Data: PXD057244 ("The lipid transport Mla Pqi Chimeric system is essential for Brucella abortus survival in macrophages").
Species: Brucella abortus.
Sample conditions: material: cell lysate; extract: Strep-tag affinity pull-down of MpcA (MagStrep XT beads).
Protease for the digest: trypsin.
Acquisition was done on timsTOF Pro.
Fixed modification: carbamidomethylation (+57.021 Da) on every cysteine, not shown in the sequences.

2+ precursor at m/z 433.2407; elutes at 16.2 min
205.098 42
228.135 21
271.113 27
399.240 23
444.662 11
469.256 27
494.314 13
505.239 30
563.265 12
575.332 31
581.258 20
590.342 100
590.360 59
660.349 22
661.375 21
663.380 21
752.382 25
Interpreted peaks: y5 at 590.342; y6 +A at 661.375; b2 +GF at 205.098; b6 at 563.265; internal AGV at 228.135
Leading candidate: GFAGVMKR
Chance of being right: 90%
Other candidates: n/a
Elemental formula: C38H64N12O9S
Cleavages seen: 3 of 7
From protein: Large ribosomal subunit protein uL3 (rplC, Q57CQ8)
Organism: Brucella abortus
Stretches of unproven order: G1-F2, G4-M6, K7-R8